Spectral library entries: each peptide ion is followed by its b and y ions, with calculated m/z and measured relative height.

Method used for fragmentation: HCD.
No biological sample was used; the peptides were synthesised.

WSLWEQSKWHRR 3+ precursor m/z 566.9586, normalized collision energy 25
[175.119, 5] = y1+; [274.119, 18] = b2+; [499.276, 8] = y7++; [563.797, 30] = y8++; [656.837, 70] = y9++
[713.379, 95] = y10++; [756.895, 100] = y11++; [762.878, 8] = b11++

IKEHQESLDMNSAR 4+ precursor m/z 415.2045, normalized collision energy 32
[167.098, 3] = y3++; [175.119, 70] = y1+; [242.186, 7] = b2+; [246.156, 41] = y2+; [318.677, 5] = b5++
[333.188, 100] = y3+; [371.229, 3] = b3+; [383.198, 12] = b6++; [426.714, 47] = b7++; [447.231, 87] = y4+
[483.256, 29] = b8++; [508.288, 10] = b4+; [540.770, 70] = b9++; [578.271, 7] = y5+; [606.290, 2] = b10++
[636.346, 9] = b5+; [693.298, 3] = y6+; [765.389, 7] = b6+; [852.421, 19] = b7+; [965.505, 5] = b8+
[1080.532, 16] = b9+

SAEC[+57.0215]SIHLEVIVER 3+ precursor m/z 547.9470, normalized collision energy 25
[159.076, 30] = b2+; [175.119, 2] = y1+; [258.661, 1] = y4++; [288.119, 3] = b3+; [304.162, 27] = y2+
[403.230, 9] = y3+; [497.788, 8] = y8++; [516.314, 8] = y4+; [554.330, 7] = y9++; [597.846, 20] = y10++
[615.382, 6] = y5+; [669.840, 14] = b12++; [677.861, 57] = y11++; [742.382, 100] = y12++; [744.425, 9] = y6+
[777.901, 10] = y13++; [857.509, 7] = y7+; [994.568, 5] = y8+

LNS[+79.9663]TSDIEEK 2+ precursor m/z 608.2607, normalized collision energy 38
[147.113, 100] = y1+; [228.134, 41] = b2+; [276.155, 89] = y2+; [405.198, 55] = y3+; [518.282, 62] = y4+
[633.309, 46] = y5+; [720.341, 97] = y6+; [821.389, 33] = y7+; [988.387, 13] = y8+

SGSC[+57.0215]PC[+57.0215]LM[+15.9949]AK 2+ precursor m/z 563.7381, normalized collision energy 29
[145.061, 8] = b2+; [147.113, 6] = y1+; [218.150, 4] = y2+; [232.093, 6] = b3+; [365.185, 7] = y3+
[368.180, 10] = y6++; [392.123, 6] = b4+; [448.195, 14] = y7++; [478.269, 4] = y4+; [638.300, 5] = y5+
[735.353, 100] = y6+; [895.383, 7] = y7+; [982.415, 1] = y8+

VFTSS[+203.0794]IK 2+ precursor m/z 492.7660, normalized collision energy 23
[247.144, 42] = b2+; [260.197, 2] = y2+; [348.192, 4] = b3+; [550.308, 1] = y3+; [637.340, 10] = y4+
[738.388, 100] = y5+; [885.456, 16] = y6+

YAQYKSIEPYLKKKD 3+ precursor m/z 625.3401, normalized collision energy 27
[235.108, 27] = b2+; [262.140, 7] = y2+; [363.166, 20] = b3+; [390.235, 7] = y3+; [446.269, 100] = y7++
[492.245, 13] = b8++; [518.330, 7] = y4+; [540.772, 7] = b9++; [610.848, 13] = y10++; [631.414, 20] = y5+
[674.895, 13] = y11++; [756.427, 33] = y12++; [794.477, 7] = y6+; [820.456, 33] = y13++; [855.975, 20] = y14++
[891.530, 40] = y7+; [983.483, 27] = b8+